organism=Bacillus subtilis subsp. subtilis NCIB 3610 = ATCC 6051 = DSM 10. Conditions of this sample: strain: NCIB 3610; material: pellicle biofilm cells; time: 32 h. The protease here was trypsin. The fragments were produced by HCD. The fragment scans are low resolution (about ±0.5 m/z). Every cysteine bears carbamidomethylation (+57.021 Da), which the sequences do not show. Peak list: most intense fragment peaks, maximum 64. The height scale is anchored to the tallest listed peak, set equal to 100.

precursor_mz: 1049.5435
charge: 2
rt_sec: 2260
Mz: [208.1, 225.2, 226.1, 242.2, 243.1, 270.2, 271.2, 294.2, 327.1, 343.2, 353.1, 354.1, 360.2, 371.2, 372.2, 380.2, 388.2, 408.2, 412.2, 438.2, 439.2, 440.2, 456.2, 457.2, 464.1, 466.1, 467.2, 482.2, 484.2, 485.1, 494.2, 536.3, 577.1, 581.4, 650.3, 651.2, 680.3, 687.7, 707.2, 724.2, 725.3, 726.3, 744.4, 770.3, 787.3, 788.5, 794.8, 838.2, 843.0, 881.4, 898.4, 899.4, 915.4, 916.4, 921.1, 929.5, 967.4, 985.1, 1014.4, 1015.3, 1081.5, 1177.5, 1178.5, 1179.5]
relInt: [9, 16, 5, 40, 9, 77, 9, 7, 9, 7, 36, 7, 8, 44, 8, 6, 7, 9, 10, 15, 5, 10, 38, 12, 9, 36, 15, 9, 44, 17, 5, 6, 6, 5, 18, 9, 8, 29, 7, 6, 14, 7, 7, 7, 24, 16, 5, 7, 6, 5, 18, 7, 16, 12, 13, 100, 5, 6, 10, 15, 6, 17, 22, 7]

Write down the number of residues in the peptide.
Peptide length = 18 residues.

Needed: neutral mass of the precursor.
With 1.00728 as the proton mass, (m/z − 1.00728) × 2 = 2097.072 Da.

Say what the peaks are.
- 225.2: b2-NH3
- 242.2: b2
- 294.2: y2
- 408.2: y3
- 494.2: b5-NH3
- 536.3: y4
- 650.3: y5
- 651.2: y5 isotope
- 707.2: b7-H2O
- 725.3: b7
- 726.3: b7 isotope
- 770.3: y6-NH3
- 787.3: y6
- 898.4: y7-NH3
- 899.4: y7-NH3 isotope
- 915.4: y7
- 916.4: y7 isotope
- 1014.4: y8
- 1177.5: y9

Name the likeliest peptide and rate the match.
  LQPGDTLPVYVQHNQNFK (confidence 99%)

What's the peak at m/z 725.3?
The ion b7 gives the peak at m/z 725.3; it corresponds to the first 7 residues (LQPGDTL), charge 1+.

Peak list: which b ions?
b2 and b7.

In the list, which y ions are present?
y2, y3, y4, y5, y6, y7, y8 and y9.